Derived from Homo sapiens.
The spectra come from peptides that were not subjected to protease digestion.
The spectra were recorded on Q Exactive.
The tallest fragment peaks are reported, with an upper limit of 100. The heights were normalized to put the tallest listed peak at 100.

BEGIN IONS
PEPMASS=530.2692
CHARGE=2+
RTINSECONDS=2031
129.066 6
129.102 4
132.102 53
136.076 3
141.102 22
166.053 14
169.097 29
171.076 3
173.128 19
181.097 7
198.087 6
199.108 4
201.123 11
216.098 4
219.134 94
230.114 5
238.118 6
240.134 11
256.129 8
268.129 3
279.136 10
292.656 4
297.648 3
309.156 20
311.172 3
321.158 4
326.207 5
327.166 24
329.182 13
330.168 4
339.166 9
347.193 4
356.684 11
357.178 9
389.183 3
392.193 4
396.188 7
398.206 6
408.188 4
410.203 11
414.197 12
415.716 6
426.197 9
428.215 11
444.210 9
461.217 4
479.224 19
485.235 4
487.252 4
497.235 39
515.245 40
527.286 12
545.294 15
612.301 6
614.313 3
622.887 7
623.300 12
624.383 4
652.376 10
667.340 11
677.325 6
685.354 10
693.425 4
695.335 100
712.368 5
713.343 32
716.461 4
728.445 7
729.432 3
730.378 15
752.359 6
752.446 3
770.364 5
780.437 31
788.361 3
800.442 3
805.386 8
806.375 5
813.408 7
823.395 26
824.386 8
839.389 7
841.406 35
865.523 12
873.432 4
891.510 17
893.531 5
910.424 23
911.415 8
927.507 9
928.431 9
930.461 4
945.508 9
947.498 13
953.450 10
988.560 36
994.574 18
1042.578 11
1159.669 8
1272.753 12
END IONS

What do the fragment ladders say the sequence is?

The precursor at m/z 530.2692, charge 2+, has a neutral mass of 1058.524 Da.

Here is the y series, read from the C-terminus and starting from water plus a proton (19.018):
y1 132.102: +113.084 = L/I
y2 219.134: +87.032 = S
y3 347.193: +128.059 = Q
y5 545.294: +198.101 = a gap that could be P + T
From the final y ion to the full peptide (MH+): 514.24 = an open gap

Reading from the N-terminal end, the b series starts at a proton (1.007):
b2 169.097: +168.090 = a gap that could be A + P
b3 240.134: +71.037 = A
b4 327.166: +87.032 = S
b5 428.215: +101.049 = T
b6 515.245: +87.030 = S
b7 612.301: +97.056 = P
b8 713.343: +101.042 = T
b9 841.406: +128.063 = Q
b10 928.431: +87.025 = S
Gap between the last b ion and the whole peptide (MH+, less water): 113.09 = L/I

Sequence with mass gaps: {168.090}ASTSPTQSL. L = Leu or Ile.

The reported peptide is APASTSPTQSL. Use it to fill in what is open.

AP accounts for the 168.090 gap (calc. 168.090).
The peptide's calculated mass is 1058.524 Da.

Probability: 0.95
Peak annotations:
y1 132.10
a2 141.10
b2 169.10
int(PT-H2O) 181.10
int(QS-H2O) 198.09
int(PT) 199.11
y2-H2O 201.12
int(QS) 216.10
y2 219.13
int(TQ) 230.11
int(PAS-H2O) 238.12
b3 240.13
int(PAS) 256.13
b4-H2O 309.16
b4 327.17
y3-H2O 329.18
y3-NH3 330.17
y3 347.19
int(PAST) 357.18
b5-H2O 410.20
int(SPTQ) 414.20
b5 428.22
int(PASTS) 444.21
a6 487.25
b6-H2O 497.24
b6 515.25
y5-H2O 527.29
y5 545.29
b7 612.30
y6-H2O 614.31
a8 685.35
b8-H2O 695.34
b8 713.34
a9 813.41
b9-H2O 823.40
b9-NH3 824.39
b9 841.41
y9-H2O 873.43
b10-H2O 910.42
b10-NH3 911.42
b10 928.43